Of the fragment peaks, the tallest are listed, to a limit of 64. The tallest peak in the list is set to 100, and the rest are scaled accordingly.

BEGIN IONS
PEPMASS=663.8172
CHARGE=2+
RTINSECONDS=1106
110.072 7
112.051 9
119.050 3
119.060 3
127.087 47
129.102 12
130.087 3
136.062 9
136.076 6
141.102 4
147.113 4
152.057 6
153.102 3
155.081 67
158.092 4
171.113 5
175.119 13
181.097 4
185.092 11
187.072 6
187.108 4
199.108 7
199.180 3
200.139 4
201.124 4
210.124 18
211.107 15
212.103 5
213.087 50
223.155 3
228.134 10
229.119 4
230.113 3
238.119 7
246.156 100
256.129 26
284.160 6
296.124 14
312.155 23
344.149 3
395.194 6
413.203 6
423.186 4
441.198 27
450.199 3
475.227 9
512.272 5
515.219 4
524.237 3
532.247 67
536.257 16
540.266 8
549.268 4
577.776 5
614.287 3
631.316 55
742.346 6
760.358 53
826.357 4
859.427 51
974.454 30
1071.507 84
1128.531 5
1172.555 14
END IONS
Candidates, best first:
#1 GPTPDVEVGGGDAR (prob. 99%)
Formula: C54H87N17O22 | Monoisotopic mass: 1325.6212 Da | Mass error: -1.0 ppm | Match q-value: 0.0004 | Neutral mass: 1325.620 Da | Order taken from the database: G1-P2, G10-D12
Peak labels: a2 = 127.087, b2 = 155.081, y1-17 = 158.092, internal-PT-28 = 171.113, y1 = 175.119, internal-PT-18 = 181.097, internal-PD-28 = 185.092, internal-DA = 187.072, internal-PT = 199.108, internal-VE-28 = 201.124, internal-VE-18 = 211.107, internal-PD = 213.087, a3 = 228.134, internal-VE = 229.119, b3-18 = 238.119, y2 = 246.156, b3 = 256.129, internal-PDV = 312.155, internal-TPDV = 413.203, internal-PDVE = 441.198, b5-18 = 450.199, y5 = 475.227, y6-17 = 515.219, y6 = 532.247, y11^2 = 536.257, internal-PDVEV = 540.266, b6-18 = 549.268, y12-18^2 = 577.776, y7-17 = 614.287, y7 = 631.316, y8-18 = 742.346, y8 = 760.358, y9 = 859.427, y10 = 974.454, y11 = 1071.507, y12 = 1172.555

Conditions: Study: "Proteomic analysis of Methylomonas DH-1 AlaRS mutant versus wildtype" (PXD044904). Organism: Methylomonas sp. Conditions of this sample: strain: DH-1; material: cells; medium: nitrate mineral salts medium with 20% methane. Digestion: trypsin. Spectra were acquired by HCD fragmentation; the instrument was Q Exactive Plus.